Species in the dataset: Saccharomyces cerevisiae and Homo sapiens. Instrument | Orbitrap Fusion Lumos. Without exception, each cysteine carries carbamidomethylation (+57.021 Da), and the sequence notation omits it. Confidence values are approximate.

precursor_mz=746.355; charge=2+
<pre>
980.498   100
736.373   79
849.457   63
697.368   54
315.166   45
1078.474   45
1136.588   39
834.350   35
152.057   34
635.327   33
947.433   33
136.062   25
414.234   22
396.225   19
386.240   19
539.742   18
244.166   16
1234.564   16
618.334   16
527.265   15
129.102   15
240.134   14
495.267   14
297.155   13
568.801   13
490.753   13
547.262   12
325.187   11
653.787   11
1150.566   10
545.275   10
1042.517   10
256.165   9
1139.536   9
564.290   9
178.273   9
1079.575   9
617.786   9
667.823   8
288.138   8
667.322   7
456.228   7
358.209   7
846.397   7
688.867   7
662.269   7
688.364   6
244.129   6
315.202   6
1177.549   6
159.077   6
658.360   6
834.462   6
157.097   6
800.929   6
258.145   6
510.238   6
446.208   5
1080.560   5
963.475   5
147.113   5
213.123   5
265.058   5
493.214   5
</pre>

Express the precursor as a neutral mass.
Neutral mass: 1490.695 Da; formula: (m/z − 1.00728) × 2.

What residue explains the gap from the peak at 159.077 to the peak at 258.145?
Difference 99.068, in line with valine (V) (residue mass 99.068).

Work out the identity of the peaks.
y(1)+ 147.11 | y(2)+ 244.17 | y(3)+ 358.21 | y(4)+ 495.27 | y(5)+ 662.27 | y(7)+ 834.35 | y(8)+ 947.43 | y(9)+ 1078.47 | y(9)++ 539.74 | y(10)+ 1177.55 | y(11)+ 1234.56 | y(11)++ 617.79 | y(12)++ 667.32 | b(2)+ 159.08 | b(3)+ 258.15 | b(4)+ 315.17 | b(5)+ 414.23 | b(6)+ 545.28 | b(7)+ 658.36 | y(1)-H2O+ 129.10 | y(5)-H3PO4+ 564.29 | y(6)-H3PO4+ 635.33 | y(7)-H3PO4+ 736.37 | y(8)-H3PO4+ 849.46 | y(9)-H3PO4+ 980.50 | y(9)-H3PO4++ 490.75 | y(10)-H3PO4+ 1079.58 | y(11)-H3PO4+ 1136.59 | y(11)-H3PO4++ 568.80 | y(12)-H3PO4++ 618.33 | b(3)-H2O+ 240.13 | b(4)-H2O+ 297.16 | b(5)-H2O+ 396.23 | b(6)-H2O+ 527.27 | b(12)-H3PO4+ 1150.57 | a(5)+ 386.24 | p-H3PO4++ 697.37 | int. VG 157.10 | int. SVG 244.13 | int. VGV 256.17 | int. GVM 288.14 | y(12)++ isotope 667.82 | y(10)-H3PO4+ isotope 1080.56

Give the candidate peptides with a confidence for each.
#1 ASVGVMITAS[Phospho]HNPK - 99%

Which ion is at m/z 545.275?
Identity of m/z 545.275: b(6)+ - the first 6 residues (ASVGVM), charge 1+.

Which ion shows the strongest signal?
What appears at m/z 980.498 is y(9)-H3PO4+, namely the last 9 residues (MITASHNPK), charge 1+ after loss of phosphoric acid.